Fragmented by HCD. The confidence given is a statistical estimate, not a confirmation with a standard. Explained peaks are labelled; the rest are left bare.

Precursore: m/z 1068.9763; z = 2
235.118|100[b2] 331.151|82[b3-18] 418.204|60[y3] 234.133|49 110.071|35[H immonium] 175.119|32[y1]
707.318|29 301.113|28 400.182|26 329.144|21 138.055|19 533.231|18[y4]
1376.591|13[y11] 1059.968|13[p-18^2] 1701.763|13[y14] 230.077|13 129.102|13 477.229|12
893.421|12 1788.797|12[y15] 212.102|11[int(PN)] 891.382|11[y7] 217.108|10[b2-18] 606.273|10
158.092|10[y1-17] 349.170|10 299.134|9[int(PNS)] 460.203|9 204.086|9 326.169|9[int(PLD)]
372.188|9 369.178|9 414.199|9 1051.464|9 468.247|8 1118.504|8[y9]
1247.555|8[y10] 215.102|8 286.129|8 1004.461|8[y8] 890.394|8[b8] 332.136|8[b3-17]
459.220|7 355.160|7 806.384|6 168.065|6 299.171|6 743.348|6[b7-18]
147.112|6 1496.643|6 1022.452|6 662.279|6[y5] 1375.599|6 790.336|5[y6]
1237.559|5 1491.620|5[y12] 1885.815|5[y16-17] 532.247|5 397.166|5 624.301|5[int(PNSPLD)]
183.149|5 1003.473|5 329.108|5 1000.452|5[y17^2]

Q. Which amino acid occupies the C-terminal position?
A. Arginine [R].

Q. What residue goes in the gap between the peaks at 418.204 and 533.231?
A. The two peaks differ by 115.027; this matches asparagine (N) with deamidation, residue mass 115.027.

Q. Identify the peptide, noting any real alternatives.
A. HPNSPLDEENLTQEN[+0.9840]QDR, 0.95

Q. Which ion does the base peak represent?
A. The peak at m/z 235.118 is assigned to b2, which represents the first 2 residues (HP), charge 1+.

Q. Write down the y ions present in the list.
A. y1, y3, y4, y5, y6, y7, y8, y9, y10, y11, y12, y14, y15 and y17.

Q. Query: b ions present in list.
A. b2 and b8.